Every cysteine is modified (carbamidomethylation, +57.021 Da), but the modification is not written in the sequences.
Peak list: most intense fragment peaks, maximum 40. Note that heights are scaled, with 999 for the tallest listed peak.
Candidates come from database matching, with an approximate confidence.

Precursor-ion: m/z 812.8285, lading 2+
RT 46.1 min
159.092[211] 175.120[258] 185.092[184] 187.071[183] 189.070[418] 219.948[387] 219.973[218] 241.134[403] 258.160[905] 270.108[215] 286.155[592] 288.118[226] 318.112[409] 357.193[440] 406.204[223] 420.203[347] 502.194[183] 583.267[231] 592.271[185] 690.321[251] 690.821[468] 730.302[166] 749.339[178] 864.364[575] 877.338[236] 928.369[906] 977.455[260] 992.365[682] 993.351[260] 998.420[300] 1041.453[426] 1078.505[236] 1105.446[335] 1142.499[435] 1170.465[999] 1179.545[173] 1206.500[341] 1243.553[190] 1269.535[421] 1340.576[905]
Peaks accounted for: 175.120 y1 | 189.070 b2 | 270.108 internal-GET-H2O | 288.118 internal-GET | 318.112 b3 | 420.203 y4 | 502.194 b5-H2O | 583.267 y5 | 730.302 y6 | 877.338 y7 | 928.369 y8-CH4SO | 992.365 y8 | 1041.453 y9-CH4SO | 1105.446 y9 | 1142.499 y10-CH4SO | 1206.500 y10 | 1243.553 y11-CH4SO
Best match: MGETTIDM[Oxidation]M[Oxidation]YGGMR
Estimated confidence: 0.99
Competing matches: nothing close
Mods: oxidation on M8 and oxidation on M9; Bond coverage: 10 of 13; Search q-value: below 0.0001; Neutral mass: 1623.642 Da
Likely co-fragmented peptide: WVAVGDENYGEGSSR, 2+, precursor 813.36. Ions: 286.155 b2 | 357.193 b3 | 406.204 y4 | 592.271 y6 | 998.420 y9 | 1170.465 y11 | 1269.535 y12 | 1340.576 y13

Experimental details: Sample source (organism): Drosophila melanogaster. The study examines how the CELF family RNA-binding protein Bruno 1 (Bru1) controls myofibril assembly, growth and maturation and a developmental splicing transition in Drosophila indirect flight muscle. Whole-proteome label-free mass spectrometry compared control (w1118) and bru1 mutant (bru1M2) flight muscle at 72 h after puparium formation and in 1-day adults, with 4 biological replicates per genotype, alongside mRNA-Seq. Experimental condition: material: flight muscle. Cleaved with trypsin. How were the spectra acquired? On Q Exactive HF, using HCD.